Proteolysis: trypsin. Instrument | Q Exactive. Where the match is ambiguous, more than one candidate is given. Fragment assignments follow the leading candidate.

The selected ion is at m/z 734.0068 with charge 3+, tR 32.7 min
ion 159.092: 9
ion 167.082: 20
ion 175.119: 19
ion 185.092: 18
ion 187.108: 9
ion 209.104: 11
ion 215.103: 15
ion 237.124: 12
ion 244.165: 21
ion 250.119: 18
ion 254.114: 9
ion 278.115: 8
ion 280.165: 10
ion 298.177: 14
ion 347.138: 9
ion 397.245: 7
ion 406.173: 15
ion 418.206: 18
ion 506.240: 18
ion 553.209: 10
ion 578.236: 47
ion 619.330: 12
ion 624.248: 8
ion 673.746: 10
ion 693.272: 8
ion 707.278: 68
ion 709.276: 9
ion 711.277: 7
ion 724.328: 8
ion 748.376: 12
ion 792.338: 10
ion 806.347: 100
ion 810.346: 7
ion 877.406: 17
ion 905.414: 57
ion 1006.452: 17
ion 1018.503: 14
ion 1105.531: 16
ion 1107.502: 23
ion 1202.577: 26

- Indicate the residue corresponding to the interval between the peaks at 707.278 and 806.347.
  Here the gap is 99.069, a match for valine (V) with its residue mass of 99.068.

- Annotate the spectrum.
  175.119 -> y1 +R, 418.206 -> y4 +GGE, 578.236 -> y5 +C[Carbamidomethyl], 707.278 -> y6 +E, 806.347 -> y7 +V, 905.414 -> y8 +V, 1018.503 -> y9 +L, 1105.531 -> y10 +S, 1202.577 -> y11 +P, 278.115 -> b2 +NY, 406.173 -> b3 +Q, 553.209 -> b4 +M[Oxidation], 624.248 -> b5 +A, 711.277 -> b6 +S, 810.346 -> b7 +V, 693.272 -> b6-H2O, 792.338 -> b7-H2O, 250.119 -> a2, 167.082 -> internal SP-H2O, 185.092 -> internal SP, 187.108 -> internal SV, 280.165 -> internal PSL-H2O, 298.177 -> internal PSL, 347.138 -> internal QM[Oxidation]A, 397.245 -> internal PSLV

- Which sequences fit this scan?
  NYQM[Oxidation]ASVTSPSLVVEC[Carbamidomethyl]GGER
Certainty: firm, 99%
Other candidates: none close

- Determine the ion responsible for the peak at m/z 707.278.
  Peak at m/z 707.278, assigned y6: the last 6 residues (ECGGER), charge 1+.

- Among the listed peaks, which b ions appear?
  b2, b3, b4, b5, b6 and b7.